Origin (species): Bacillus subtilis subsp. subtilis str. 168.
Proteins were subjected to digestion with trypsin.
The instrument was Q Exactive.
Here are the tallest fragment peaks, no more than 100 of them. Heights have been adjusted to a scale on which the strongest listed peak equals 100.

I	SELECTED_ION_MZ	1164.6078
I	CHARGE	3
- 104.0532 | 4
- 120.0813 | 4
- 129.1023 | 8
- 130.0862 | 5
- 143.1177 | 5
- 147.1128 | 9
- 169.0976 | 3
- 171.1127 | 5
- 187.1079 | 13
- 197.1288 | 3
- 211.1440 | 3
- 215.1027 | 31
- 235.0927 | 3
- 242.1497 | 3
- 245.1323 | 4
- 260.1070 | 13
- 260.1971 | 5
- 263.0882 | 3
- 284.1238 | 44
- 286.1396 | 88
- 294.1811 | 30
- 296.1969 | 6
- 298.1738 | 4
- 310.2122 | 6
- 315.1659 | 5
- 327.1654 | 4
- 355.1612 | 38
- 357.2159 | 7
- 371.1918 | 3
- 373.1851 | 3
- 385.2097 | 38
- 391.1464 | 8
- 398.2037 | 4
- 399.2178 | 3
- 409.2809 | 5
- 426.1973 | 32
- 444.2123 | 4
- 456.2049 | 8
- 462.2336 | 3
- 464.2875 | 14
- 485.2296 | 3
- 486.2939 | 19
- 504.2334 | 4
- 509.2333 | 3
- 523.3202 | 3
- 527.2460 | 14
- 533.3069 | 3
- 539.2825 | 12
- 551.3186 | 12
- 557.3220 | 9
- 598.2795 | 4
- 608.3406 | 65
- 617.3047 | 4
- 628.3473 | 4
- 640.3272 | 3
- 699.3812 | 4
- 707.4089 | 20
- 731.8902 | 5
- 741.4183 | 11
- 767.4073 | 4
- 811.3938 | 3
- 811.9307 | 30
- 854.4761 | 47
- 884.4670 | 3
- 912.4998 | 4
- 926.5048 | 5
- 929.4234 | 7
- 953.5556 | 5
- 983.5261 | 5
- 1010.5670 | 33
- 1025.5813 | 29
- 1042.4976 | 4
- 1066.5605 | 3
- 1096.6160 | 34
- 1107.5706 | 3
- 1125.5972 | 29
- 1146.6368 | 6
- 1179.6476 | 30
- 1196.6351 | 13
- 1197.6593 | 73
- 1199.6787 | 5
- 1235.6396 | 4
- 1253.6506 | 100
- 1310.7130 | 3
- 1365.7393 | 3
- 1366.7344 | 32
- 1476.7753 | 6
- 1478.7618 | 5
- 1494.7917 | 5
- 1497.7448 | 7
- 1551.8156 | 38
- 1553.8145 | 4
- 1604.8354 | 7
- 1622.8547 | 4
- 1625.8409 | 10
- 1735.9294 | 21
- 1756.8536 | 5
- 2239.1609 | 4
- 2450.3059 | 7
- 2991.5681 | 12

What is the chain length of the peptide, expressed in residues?
Residue count: 36.

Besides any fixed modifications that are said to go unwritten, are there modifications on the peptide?
The answer is no.

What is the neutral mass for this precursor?
The m/z less the proton mass (1.00728), all multiplied by 3, is 3490.802 Da.

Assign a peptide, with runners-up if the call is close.
LPVVNFAAGGVATPADAALMMQLGADGVFVGSGIFK (0.99)

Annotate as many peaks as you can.
104.0532 = immonium M, 120.0813 = immonium F, 129.1023 = y1-H2O, 130.0862 = y1-NH3, 143.1177 = internal-VA-CO, 147.1128 = y1, 169.0976 = internal-PA, 171.1127 = internal-VA, 197.1288 = internal-PV, 211.1440 = b2, 235.0927 = internal-MM-CO, 242.1497 = internal-QL, 245.1323 = internal-LM, 260.1070 = internal-MQ, 263.0882 = internal-MM, 284.1238 = internal-PAD, 294.1811 = y2, 296.1969 = internal-PVV, 310.2122 = b3, 315.1659 = internal-GSGI, 355.1612 = internal-PADA, 371.1918 = internal-DAAL, 391.1464 = internal-MMQ, 409.2809 = b4, 426.1973 = internal-PADAA, 464.2875 = y4, 504.2334 = internal-LMMQ, 523.3202 = b5, 533.3069 = y5-H2O, 539.2825 = internal-PADAAL, 551.3186 = y5, 608.3406 = y6, 628.3473 = internal-PVVNFA, 707.4089 = y7, 854.4761 = y8, 926.5048 = b10, 1010.5670 = y10, 1025.5813 = b11, 1096.6160 = b12, 1125.5972 = y11, 1179.6476 = b13-H2O, 1196.6351 = y12, 1197.6593 = b13, 1235.6396 = y13-H2O, 1253.6506 = y13, 1366.7344 = y14, 1476.7753 = y15-H2O, 1494.7917 = y15, 1551.8156 = b17, 1604.8354 = b18-H2O, 1622.8547 = b18, 1625.8409 = y16, 1735.9294 = b19, 2239.1609 = b23